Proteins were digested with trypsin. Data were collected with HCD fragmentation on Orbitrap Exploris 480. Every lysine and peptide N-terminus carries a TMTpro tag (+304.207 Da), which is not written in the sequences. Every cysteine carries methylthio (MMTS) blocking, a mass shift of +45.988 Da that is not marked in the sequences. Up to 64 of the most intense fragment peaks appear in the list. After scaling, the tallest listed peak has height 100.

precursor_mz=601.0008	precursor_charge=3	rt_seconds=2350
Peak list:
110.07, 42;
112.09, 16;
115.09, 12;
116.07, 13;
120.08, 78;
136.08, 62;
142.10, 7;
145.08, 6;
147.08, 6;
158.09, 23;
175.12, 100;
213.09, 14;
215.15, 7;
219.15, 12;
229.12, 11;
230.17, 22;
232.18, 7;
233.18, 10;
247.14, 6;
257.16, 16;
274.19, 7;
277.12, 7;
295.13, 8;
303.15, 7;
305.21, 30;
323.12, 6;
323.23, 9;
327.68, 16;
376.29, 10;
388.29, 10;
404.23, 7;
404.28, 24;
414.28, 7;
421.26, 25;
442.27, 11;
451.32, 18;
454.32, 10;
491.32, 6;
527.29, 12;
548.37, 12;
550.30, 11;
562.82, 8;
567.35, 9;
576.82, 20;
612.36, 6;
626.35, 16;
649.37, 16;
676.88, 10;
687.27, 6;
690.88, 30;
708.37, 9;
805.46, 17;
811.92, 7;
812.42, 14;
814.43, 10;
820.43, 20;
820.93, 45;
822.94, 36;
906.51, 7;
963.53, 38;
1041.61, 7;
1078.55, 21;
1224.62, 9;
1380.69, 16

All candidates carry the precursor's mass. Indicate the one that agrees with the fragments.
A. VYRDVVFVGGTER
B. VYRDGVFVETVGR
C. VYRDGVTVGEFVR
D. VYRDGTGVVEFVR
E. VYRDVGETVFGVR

D

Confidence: 99%
Fragment assignments: [(175.12, "y1"), (120.08, "F immonium"), (136.08, "Y immonium"), (963.53, "y9"), (305.21, "whole tag"), (690.88, "b10^2+"), (421.26, "y3"), (404.28, "b1"), (158.09, "y1-17"), (1078.55, "y10"), (576.82, "b8^2+"), (805.46, "y7"), (257.16, "y2-17"), (649.37, "y5"), (112.09, "R-17 immonium"), (1380.69, "y12-17"), (626.35, "b9^2+"), (219.15, "FV-28 internal"), (527.29, "b7^2+"), (550.30, "y4"), (229.12, "VE internal"), (376.29, "a1"), (567.35, "b2"), (404.23, "y3-17"), (277.12, "EF internal"), (274.19, "y2"), (906.51, "y8"), (247.14, "FV internal")]